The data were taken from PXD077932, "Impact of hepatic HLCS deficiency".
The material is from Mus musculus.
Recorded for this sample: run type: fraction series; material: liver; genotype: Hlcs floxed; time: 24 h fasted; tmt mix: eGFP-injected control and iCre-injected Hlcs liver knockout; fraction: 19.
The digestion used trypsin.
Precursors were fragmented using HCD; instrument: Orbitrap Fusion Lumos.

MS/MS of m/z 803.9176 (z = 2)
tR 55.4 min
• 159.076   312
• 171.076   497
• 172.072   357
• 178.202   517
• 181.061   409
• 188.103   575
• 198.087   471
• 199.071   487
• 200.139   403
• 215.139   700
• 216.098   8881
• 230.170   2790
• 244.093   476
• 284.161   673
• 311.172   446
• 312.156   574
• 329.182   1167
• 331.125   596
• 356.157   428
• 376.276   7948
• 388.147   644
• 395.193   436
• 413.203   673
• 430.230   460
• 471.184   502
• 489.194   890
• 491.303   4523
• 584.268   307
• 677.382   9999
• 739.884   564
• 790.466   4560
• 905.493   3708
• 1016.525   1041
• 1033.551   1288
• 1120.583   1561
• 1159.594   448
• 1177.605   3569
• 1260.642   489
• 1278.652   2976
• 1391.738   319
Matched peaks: 376.276 is y(1) | 491.303 is y(2) | 677.382 is y(3) | 790.466 is y(4) | 905.493 is y(5) | 1033.551 is y(6) | 1120.583 is y(7) | 1177.605 is y(8) | 1278.652 is y(9) | 1391.738 is y(10) | 216.098 is b(2) | 329.182 is b(3) | 430.230 is b(4) | 1016.525 is y(6)-NH3 | 1159.594 is y(8)-H2O | 1260.642 is y(9)-H2O | 198.087 is b(2)-H2O | 199.071 is b(2)-NH3 | 311.172 is b(3)-H2O | 312.156 is b(3)-NH3 | 413.203 is b(4)-NH3 | 188.103 is a(2) | 159.076 is int TG | 215.139 is int IT | 244.093 is int QD | 331.125 is int SQD | 388.147 is int GSQD | 230.170 is cleaved tag
Assignment: TNITGSQDIWDK(+229.16), 99%
Molecular formula: C67[13C]4H112N17[15N]O24
Bonds covered: 10 of 11
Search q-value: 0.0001
Neutral mass: 1605.821 Da
Residues the ladder does not order: T1-N2